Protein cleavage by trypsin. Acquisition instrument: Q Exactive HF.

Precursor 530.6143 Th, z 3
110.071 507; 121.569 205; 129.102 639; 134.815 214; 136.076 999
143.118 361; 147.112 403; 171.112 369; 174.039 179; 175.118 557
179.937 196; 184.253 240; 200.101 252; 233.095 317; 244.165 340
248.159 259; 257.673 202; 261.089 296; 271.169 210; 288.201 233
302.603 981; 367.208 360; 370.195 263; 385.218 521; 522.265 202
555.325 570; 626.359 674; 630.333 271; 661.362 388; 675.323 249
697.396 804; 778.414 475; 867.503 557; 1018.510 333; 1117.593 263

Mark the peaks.
y1 +K 147.112
y2 +T 248.159
y3 +H 385.218
y5 +GI 555.325
y6 +A 626.359
y7 +A 697.396
y9 +GL 867.503
y11 +SY 1117.593
b2 +IG 171.112
y1-18 129.102
y3-18 367.208
a2 143.118
internal-AAG 200.101
H immonium 110.071
Y immonium 136.076

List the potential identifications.
IGNSTSYGLAAGIHTK
Confidence: almost certain, 99%